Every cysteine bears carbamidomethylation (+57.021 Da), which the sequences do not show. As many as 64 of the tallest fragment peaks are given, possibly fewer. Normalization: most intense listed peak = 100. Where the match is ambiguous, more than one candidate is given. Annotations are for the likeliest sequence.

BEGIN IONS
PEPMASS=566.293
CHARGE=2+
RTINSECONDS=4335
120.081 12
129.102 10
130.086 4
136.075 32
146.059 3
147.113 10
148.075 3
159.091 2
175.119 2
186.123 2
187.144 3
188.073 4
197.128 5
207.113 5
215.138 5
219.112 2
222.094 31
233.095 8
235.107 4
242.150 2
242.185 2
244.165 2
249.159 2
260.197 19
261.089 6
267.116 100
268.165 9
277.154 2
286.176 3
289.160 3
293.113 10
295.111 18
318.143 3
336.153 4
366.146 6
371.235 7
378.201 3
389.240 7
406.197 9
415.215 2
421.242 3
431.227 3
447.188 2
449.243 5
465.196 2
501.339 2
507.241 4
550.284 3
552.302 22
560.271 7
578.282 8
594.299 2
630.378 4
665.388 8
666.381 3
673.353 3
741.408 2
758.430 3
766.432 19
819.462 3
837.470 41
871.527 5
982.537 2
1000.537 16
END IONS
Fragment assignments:
mz,ion
147.113,y1 +K
260.197,y2 +L
389.240,y3 +E
552.302,y4 +Y
665.388,y5 +I
766.432,y6 +T
837.470,y7 +A
1000.537,y8 +Y
295.111,b2 +MY
366.146,b3 +A
129.102,y1-18
130.086,y1-17
242.185,y2-18
819.462,y7-18
267.116,a2
187.144,int TI-28
197.128,int TI-18
207.113,int YA-28
215.138,int TI
235.107,int YA
249.159,int IY-28
268.165,int ATI-18
277.154,int IY
286.176,int ATI
293.113,int YE
318.143,int YAT-18
336.153,int YAT
378.201,int TIY
406.197,int IYE
507.241,int TIYE
136.075,immonium Y
Best hit: MYATIYELK (prob. 0.99)
Calculated mass: 1130.5682 Da
Matched intensity: 73%
Cleavages seen: 8 of 8
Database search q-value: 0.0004
Source protein: Neutrophil gelatinase-associated lipocalin (LCN2, P80188)
Organism: Homo sapiens

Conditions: Sample: Homo sapiens. Enzyme used for proteolysis: trypsin. Instrument: LTQ Orbitrap Elite; fragmentation: HCD.